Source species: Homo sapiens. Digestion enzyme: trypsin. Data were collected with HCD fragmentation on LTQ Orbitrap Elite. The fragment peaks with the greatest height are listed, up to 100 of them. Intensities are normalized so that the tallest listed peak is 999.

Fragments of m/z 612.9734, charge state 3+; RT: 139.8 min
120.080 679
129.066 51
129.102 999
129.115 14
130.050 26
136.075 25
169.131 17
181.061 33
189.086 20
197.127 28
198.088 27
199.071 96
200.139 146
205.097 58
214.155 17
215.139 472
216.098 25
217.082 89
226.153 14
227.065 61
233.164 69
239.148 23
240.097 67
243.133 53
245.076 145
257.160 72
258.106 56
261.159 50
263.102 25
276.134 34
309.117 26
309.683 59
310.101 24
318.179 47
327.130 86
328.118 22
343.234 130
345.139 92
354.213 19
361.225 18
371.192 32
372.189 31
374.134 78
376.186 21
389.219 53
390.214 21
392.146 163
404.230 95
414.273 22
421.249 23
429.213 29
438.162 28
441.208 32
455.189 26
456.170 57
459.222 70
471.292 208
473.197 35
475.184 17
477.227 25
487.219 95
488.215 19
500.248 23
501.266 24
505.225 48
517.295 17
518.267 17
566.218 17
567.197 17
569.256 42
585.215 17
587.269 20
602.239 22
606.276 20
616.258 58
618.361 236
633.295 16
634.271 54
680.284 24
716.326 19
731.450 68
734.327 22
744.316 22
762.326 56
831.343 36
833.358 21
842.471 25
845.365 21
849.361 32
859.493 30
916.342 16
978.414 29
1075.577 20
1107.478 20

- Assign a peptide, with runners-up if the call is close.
  EDFLEQSEQLFGAKPV
Chance of being right: 0.99
Other possibilities: none found

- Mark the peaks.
  215.14 y2 | 343.23 y3 | 414.27 y4 | 471.29 y5 | 618.36 y6 | 309.68 y6++ | 731.45 y7 | 859.49 y8 | 1075.58 y10 | 245.08 b2 | 392.15 b3 | 505.23 b4 | 634.27 b5 | 762.33 b6 | 849.36 b7 | 978.41 b8 | 197.13 y2-H2O | 842.47 y8-NH3 | 227.07 b2-H2O | 374.13 b3-H2O | 487.22 b4-H2O | 616.26 b5-H2O | 744.32 b6-H2O | 831.34 b7-H2O | 217.08 a2 | 606.28 a5 | 129.07 int(GA) | 198.09 int(QS-H2O) | 200.14 int(AK) | 205.10 int(FG) | 216.10 int(QS) | 226.15 int(KP) | 233.16 int(FL-CO) | 240.10 int(EQ-H2O) | 243.13 int(LE) | 257.16 int(GAK) | 258.11 int(EQ) | 261.16 int(FL) | 263.10 int(DF) | 276.13 int(FGA) | 318.18 int(LFG) | 327.13 int(EQS-H2O) | 345.14 int(EQS) | 354.21 int(GAKP) | 371.19 int(LEQ) | 376.19 int(DFL) | 389.22 int(QLF) | 404.23 int(FGAK) | 473.20 int(QSEQ) | 120.08 imm(F)

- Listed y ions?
  y2, y3, y4, y5, y6, y7, y8 and y10.